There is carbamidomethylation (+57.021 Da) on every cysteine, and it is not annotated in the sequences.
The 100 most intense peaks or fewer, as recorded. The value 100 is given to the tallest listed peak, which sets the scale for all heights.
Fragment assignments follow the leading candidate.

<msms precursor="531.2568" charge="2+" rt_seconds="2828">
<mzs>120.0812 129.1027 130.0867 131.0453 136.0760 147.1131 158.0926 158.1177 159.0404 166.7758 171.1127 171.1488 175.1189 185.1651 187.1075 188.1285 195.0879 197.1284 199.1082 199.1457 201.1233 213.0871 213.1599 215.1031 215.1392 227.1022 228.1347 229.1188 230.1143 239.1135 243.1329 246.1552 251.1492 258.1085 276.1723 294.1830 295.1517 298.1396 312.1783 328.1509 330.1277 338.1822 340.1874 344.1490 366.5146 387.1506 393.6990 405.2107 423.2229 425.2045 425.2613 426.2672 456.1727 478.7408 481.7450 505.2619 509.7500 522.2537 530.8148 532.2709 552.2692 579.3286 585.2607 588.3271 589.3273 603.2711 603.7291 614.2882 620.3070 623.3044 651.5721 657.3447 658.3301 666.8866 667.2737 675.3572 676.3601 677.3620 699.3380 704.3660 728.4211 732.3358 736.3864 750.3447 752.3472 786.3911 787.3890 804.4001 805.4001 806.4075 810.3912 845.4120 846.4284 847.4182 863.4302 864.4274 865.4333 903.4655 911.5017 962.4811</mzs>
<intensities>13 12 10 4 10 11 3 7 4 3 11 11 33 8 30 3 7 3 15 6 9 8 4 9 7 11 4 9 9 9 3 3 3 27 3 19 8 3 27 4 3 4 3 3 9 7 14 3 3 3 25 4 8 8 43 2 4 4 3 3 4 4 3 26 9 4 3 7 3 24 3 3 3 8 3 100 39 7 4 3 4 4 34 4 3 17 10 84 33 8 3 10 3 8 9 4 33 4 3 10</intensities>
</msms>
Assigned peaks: 131.0453 is a1+, 136.0760 is imm Y, 158.0926 is y1-NH3+, 159.0404 is b1+, 175.1189 is y1+, 201.1233 is internal VE-CO, 229.1188 is internal VE, 230.1143 is a2+, 251.1492 is internal IH, 258.1085 is b2+, 295.1517 is y2-NH3+, 312.1783 is y2+, 338.1822 is y5++, 387.1506 is b3+, 393.6990 is y6-H2O++, 425.2613 is y3+, 426.2672 is y3+ iso1, 456.1727 is b4-H2O+, 522.2537 is p-H2O++, 588.3271 is y4+, 589.3273 is y4+ iso1, 657.3447 is y5-H2O+, 658.3301 is y5-NH3+, 675.3572 is y5+, 676.3601 is y5+ iso1, 677.3620 is y5+ iso2, 786.3911 is y6-H2O+, 787.3890 is y6-H2O+ iso1, 804.4001 is y6+, 805.4001 is y6+ iso1, 806.4075 is y6+ iso2, 903.4655 is y7+
Best hit: (carb)-DVESYIHR 99%
Modifications: carbamylation on the N-terminus
Precursor mass error: +5.0 ppm
Matched intensity: 51%
Neutral mass: 1060.499 Da
Residues whose order the peaks leave open: none

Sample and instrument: The sample was prepared from Homo sapiens. Sample conditions: run type: fraction series; strain: HEK293; material: cells; dose: 25 µg peptide; fraction: 02. Precursors were fragmented using HCD.